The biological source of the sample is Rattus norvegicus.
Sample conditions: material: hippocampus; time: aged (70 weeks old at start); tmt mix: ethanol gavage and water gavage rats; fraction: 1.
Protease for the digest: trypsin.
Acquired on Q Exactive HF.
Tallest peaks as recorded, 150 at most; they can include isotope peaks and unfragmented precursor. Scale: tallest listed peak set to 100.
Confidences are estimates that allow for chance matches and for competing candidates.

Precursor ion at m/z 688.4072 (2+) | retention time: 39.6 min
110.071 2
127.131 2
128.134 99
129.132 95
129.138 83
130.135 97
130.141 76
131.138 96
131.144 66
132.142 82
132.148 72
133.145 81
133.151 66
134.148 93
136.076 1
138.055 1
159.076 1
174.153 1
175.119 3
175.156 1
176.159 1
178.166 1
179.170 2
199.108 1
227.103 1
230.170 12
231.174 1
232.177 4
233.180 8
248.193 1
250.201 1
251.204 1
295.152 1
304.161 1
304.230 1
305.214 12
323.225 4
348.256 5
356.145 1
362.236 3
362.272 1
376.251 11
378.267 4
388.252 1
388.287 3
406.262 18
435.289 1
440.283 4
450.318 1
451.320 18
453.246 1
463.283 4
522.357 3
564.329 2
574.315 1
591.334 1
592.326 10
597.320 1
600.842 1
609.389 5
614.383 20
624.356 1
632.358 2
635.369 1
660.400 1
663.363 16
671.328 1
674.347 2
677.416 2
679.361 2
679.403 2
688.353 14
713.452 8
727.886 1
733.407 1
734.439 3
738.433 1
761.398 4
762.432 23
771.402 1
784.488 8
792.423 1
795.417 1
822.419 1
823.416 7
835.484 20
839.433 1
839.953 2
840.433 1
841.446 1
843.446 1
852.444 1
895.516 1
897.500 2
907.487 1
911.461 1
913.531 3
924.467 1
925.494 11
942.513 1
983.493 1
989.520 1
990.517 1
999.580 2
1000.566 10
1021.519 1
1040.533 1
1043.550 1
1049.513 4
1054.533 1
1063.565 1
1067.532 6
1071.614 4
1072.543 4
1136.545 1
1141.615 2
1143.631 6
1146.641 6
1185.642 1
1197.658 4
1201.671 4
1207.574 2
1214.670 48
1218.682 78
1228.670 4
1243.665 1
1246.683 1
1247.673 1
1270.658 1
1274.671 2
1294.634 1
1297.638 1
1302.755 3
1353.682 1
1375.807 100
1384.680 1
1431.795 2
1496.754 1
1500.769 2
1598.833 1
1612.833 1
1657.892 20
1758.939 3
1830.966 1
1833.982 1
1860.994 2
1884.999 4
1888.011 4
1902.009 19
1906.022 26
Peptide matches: {"[TMTpro]-ASEAVYK[TMTpro]": "99%"}
Modifications: a TMTpro tag on the N-terminus and a TMTpro tag on K7 | Intensity explained: 74% | Bonds covered: 6 of 6 | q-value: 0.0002 | Measured neutral mass: 1374.800 Da | Residues whose order the peaks leave open: none
Interpreted peaks:
127.131 reporter ion
128.134 reporter ion
129.132 reporter ion
129.138 reporter ion
130.135 reporter ion
130.141 reporter ion
131.138 reporter ion
131.144 reporter ion
132.142 reporter ion
132.148 reporter ion
133.145 reporter ion
133.151 reporter ion
134.148 reporter ion
136.076 imm. Y
305.214 whole tag
348.256 a1
376.251 b1
435.289 a2
451.320 y1
463.283 b2
564.329 a3
574.315 b3-H2O
592.326 b3
614.383 y2
635.369 a4
663.363 b4
679.403 prec-H2O^2
713.452 y3
734.439 a5
762.432 b5
784.488 y4
895.516 y5-H2O
897.500 a6
907.487 b6-H2O
913.531 y5
925.494 b6
1000.566 y6
1375.807 prec